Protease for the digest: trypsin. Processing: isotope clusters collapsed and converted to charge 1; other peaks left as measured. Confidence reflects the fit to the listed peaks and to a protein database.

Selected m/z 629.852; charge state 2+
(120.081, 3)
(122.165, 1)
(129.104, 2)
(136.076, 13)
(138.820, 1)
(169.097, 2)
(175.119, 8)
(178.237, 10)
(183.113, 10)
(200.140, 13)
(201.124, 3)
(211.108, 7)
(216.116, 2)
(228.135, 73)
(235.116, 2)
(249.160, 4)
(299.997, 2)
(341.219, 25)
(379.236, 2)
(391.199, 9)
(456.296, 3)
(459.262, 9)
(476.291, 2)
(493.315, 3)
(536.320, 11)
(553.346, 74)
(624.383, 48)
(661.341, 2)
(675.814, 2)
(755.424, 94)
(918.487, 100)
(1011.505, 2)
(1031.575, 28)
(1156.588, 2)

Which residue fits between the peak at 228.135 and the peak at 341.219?
Gap 113.084: leucine or isoleucine (L/I), residue mass 113.084.

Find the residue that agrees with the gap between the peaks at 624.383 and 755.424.
The interval measures 131.041 and matches methionine (M), residue mass 131.040.

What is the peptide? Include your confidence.
LNLYMAPPLAR - 0.99

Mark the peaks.
136.076  Y immonium
169.097  AP internal
175.119  y1
200.140  a2
211.108  b2-NH3
228.135  b2
341.219  b3
379.236  APPL internal
391.199  NLY internal
456.296  y4
536.320  y5-NH3
553.346  y5
624.383  y6
755.424  y7
918.487  y8
1031.575  y9

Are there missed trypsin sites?
None present.

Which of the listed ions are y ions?
y1, y4, y5, y6, y7, y8 and y9.

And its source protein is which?
Transmembrane protein 177-like (LOC113497284, A0A7E5VW55, Trichoplusia ni), residues 197 to 207; the same sequence is also encoded elsewhere (other genes: 1).

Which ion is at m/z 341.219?
m/z 341.219 is labelled b3, which refers to the first 3 residues (LNL), charge 1+.